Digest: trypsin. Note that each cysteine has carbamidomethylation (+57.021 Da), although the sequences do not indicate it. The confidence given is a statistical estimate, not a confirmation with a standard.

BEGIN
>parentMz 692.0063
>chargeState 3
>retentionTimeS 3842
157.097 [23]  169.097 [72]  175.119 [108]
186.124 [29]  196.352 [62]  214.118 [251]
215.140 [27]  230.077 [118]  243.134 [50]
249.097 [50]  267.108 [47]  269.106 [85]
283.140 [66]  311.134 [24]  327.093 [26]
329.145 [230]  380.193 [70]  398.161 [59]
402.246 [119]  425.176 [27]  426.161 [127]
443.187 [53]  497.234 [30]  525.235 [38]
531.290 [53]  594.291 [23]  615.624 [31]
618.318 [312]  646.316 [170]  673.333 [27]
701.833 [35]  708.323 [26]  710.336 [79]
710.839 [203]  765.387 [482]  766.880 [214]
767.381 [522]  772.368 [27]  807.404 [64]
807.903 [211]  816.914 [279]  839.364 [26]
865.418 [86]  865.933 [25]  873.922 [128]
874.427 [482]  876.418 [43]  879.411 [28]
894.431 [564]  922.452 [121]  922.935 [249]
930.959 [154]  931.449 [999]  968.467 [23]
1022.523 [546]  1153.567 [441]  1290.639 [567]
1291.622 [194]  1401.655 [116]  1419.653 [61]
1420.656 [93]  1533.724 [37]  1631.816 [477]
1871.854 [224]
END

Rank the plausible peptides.
GGVNDVLEHMKEFSEQVR [very high]

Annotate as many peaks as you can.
{"int. GV": 157.097, "y1": 175.119, "a3": 186.124, "b3": 214.118, "int. LE-CO": 215.140, "int. ND": 230.077, "int. LE": 243.134, "int. EH-H2O": 249.097, "int. EH": 267.108, "int. HM": 269.106, "b4-NH3": 311.134, "int. VND": 329.145, "int. LEH": 380.193, "y3": 402.246, "b5-H2O": 425.176, "b5-NH3": 426.161, "b5": 443.187, "b6-NH3": 525.235, "y4": 531.290, "y5": 618.318, "b12-H2O^2": 646.316, "y11-NH3^2": 701.833, "y11^2": 710.336, "y6": 765.387, "y12^2": 766.880, "b14^2": 772.368, "y13-H2O^2": 807.404, "y13-NH3^2": 807.903, "y14-NH3^2": 865.418, "y14^2": 873.922, "y7-H2O": 876.418, "y7": 894.431, "y15^2": 930.959, "y8": 1022.523, "y9": 1153.567, "y10": 1290.639, "b12-H2O": 1291.622, "y11-H2O": 1401.655, "y11": 1419.653, "y11 M+1": 1420.656, "y13": 1631.816}